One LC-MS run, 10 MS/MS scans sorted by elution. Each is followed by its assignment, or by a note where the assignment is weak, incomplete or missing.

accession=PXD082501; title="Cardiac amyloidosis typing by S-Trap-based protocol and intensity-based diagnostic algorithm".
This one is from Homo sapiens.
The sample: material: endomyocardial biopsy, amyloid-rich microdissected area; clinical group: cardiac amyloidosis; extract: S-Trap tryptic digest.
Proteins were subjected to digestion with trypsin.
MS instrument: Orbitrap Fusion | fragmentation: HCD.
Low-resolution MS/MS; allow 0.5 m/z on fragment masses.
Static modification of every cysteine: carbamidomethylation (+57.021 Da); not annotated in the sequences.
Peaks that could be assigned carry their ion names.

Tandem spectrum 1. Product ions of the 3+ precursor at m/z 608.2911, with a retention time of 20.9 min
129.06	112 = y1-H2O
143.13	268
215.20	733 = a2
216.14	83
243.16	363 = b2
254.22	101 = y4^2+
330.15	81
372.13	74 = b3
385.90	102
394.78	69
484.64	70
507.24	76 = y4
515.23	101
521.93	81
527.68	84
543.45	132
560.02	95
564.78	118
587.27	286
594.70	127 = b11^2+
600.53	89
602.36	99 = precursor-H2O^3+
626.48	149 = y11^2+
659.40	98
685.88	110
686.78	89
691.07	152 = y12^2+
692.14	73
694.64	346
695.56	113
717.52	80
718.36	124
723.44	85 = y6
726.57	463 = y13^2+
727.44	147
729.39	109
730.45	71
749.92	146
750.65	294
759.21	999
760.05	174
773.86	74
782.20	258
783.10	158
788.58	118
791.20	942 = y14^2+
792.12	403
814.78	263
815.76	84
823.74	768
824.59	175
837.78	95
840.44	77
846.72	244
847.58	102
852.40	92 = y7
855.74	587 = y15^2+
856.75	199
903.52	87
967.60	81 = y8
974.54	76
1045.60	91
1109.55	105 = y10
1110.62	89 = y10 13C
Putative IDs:
  LEEAEK(me)AADESERGM(ox)K | 85%
Bonds covered: 11 of 15
Observed mass: 1821.851 Da

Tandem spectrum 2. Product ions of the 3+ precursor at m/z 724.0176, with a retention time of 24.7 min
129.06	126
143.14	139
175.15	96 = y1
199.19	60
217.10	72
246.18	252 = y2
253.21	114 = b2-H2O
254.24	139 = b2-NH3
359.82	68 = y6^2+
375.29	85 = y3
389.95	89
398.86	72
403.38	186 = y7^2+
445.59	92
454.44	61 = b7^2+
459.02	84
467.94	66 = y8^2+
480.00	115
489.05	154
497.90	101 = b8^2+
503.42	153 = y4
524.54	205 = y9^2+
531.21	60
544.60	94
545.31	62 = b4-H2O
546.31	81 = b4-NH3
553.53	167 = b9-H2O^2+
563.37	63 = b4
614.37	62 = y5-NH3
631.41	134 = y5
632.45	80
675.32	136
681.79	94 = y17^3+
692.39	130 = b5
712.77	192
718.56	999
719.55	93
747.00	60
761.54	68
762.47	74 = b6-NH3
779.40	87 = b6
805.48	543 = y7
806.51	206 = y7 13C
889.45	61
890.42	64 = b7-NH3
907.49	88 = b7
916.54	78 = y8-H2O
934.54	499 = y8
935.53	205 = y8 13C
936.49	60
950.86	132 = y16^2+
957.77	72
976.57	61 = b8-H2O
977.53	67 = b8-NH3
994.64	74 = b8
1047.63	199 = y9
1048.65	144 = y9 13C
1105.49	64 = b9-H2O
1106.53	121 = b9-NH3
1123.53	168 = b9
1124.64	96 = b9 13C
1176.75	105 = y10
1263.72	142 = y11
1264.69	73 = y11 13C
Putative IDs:
  QK(me)YEESQSELESSQKEAR | 90%
Bonds covered: 16 of 17
Observed mass: 2169.031 Da

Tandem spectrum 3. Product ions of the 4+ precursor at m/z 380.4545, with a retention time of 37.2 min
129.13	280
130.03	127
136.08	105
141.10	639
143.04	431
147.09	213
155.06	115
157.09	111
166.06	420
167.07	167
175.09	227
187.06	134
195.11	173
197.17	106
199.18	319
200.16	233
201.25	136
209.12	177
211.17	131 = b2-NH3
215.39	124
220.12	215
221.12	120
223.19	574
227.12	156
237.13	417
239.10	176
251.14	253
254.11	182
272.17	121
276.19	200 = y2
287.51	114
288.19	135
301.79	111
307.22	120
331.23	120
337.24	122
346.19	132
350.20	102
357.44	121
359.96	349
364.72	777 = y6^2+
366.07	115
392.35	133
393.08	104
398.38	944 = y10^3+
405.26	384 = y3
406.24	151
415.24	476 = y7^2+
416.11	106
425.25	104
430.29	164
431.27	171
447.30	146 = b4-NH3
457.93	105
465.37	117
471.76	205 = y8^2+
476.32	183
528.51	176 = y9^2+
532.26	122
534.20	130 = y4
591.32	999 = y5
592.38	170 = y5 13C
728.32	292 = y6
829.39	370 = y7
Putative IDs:
  NLVHIITHGEEK(me)D | 70%
  NLVHIITHGEEKD(me) | 15%
These differ only in where the modification sits.
Observed mass: 1517.789 Da

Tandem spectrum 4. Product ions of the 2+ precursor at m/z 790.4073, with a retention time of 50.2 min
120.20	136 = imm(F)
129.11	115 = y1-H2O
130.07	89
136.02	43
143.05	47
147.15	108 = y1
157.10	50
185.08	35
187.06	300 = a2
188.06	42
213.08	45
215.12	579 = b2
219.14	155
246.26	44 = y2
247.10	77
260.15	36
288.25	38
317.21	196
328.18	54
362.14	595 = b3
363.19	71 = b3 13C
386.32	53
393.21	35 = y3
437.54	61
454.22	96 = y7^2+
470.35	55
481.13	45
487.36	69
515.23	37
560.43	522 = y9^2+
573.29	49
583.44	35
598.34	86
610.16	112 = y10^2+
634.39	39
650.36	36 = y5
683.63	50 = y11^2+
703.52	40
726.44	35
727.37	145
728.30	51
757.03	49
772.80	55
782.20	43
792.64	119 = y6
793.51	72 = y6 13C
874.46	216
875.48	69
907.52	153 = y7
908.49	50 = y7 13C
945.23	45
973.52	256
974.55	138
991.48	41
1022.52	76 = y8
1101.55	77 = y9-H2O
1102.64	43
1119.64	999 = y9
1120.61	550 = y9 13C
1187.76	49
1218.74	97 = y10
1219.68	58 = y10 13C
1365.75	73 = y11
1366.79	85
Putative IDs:
  DVFVPDDK(me)QEFVK | 85%
Bonds covered: 10 of 12
Observed mass: 1578.800 Da

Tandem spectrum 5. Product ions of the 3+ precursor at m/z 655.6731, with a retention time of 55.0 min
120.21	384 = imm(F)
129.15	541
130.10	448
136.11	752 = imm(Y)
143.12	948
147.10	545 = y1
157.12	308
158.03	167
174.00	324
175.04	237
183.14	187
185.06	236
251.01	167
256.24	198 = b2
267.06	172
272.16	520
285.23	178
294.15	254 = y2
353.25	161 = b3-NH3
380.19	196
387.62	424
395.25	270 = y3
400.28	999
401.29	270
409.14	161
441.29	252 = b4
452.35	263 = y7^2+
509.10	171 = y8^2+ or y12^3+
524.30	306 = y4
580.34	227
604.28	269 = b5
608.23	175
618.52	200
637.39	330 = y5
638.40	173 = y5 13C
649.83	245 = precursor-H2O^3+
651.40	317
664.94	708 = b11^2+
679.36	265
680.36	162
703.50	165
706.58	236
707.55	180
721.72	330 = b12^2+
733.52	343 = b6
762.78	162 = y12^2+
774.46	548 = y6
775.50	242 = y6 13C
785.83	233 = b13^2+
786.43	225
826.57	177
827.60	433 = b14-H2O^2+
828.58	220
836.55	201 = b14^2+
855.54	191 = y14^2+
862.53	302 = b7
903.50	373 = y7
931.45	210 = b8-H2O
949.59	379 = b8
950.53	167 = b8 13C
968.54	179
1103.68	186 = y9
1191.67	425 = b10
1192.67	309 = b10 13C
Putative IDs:
  LK(me)NAYEESLEHLETFK | 90%
Bonds covered: 13 of 15
Observed mass: 1963.997 Da

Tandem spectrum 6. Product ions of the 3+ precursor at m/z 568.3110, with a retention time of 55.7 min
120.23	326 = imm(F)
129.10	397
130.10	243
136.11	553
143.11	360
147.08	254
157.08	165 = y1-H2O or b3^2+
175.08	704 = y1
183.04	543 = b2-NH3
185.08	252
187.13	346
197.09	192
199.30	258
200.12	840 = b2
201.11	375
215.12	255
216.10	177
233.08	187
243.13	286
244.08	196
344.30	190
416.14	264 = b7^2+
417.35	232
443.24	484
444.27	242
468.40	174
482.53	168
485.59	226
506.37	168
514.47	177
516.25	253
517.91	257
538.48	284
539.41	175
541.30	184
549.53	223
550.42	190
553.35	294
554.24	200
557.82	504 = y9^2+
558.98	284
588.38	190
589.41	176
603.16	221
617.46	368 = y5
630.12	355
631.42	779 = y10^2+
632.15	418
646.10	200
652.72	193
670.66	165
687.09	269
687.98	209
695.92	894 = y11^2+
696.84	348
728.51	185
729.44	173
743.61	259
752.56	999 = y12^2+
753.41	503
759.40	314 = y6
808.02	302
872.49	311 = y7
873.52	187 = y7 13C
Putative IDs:
  AQLEFNQIK(me)AEIER | 90%
Bonds covered: 8 of 13
Observed mass: 1701.911 Da

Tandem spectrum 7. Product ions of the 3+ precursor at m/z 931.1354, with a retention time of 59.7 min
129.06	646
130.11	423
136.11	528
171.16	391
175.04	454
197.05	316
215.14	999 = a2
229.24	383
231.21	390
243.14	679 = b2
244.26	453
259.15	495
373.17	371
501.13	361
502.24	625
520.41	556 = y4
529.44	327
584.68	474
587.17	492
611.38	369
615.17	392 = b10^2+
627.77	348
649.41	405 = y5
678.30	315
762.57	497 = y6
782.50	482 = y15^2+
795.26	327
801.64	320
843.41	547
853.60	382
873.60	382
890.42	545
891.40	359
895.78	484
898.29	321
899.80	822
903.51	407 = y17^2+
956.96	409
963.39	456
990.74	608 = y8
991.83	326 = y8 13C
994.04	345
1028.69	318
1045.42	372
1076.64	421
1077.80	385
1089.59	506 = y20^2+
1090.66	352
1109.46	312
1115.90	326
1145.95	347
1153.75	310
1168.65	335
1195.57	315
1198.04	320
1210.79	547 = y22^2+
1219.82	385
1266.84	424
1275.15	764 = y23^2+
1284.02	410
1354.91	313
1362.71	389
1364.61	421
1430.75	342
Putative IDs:
  ELEEISERLEEAGGATSVQ(deam)IEMNKK | 35%
  ELEEISERLEEAGGATSVQIEMNKK at M+1 | 30%
  ELEEISER(cit)LEEAGGATSVQIEMNKK | 5%
Observed mass: 2790.384 Da

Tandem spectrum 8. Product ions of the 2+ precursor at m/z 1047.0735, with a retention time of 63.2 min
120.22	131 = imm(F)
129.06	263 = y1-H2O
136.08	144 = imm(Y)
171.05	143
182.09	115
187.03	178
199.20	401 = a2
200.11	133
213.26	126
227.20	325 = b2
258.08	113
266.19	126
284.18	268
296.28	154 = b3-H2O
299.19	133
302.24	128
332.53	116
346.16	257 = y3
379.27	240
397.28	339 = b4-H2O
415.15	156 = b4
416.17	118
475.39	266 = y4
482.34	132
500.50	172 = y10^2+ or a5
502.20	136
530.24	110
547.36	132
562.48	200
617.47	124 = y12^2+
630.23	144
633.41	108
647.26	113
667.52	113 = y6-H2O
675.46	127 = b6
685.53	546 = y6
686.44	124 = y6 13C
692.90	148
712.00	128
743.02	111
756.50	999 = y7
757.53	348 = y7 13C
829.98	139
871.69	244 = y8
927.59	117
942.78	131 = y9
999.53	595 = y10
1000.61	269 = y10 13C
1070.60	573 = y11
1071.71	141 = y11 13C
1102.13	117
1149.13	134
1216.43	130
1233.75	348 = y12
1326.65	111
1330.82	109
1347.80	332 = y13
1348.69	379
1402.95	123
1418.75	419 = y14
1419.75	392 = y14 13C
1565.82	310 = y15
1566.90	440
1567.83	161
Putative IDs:
  LLSTLFANYAGADAPIEK(me)GK | 80%
Observed mass: 2092.132 Da

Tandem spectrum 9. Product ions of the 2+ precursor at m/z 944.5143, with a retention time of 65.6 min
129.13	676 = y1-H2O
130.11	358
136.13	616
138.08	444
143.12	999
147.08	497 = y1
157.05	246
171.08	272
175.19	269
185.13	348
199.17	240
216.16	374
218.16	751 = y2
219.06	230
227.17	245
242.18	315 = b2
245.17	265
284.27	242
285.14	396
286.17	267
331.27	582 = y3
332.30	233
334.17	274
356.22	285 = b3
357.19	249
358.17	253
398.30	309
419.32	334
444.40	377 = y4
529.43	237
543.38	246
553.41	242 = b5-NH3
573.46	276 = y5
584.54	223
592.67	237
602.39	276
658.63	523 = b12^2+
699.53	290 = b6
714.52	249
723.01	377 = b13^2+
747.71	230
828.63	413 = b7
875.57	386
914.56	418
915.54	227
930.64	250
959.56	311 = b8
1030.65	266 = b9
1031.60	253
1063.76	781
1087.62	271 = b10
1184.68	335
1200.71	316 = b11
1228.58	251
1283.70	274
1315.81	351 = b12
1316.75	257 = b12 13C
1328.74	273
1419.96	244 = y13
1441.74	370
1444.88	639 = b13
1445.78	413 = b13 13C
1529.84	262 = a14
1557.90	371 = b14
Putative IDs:
  VK(me)NLTEEMAGLDEIIAK | 85%
Bonds covered: 14 of 16
Observed mass: 1887.014 Da

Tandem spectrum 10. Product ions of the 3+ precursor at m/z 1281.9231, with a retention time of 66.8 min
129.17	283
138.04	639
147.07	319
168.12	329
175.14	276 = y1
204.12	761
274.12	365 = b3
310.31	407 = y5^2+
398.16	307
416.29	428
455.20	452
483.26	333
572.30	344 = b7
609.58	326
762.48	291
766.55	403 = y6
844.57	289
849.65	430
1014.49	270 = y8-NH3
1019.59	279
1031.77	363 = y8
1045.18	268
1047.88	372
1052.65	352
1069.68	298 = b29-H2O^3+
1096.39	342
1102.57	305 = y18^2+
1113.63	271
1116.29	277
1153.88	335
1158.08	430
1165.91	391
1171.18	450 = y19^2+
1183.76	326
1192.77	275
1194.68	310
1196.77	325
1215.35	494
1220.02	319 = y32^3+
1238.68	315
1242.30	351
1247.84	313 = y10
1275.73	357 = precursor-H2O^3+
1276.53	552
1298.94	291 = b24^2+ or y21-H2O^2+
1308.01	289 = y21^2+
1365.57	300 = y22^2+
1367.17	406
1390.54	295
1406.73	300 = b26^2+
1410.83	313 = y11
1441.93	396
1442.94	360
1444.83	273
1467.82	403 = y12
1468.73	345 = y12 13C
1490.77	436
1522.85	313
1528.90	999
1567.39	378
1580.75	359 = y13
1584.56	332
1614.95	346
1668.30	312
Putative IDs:
  EGSGIGAIDSNLDWSHNFTNM(ox)LGYTDHQFTELTR at M+1 | 50%
  EGSGIGAIDSNLDWSHN(deam)FTNM(ox)LGYTDHQFTELTR | 25%
  EGSGIGAIDSNLDWSHNFTN(deam)M(ox)LGYTDHQFTELTR | 5%
Observed mass: 3842.747 Da (M+1 peak)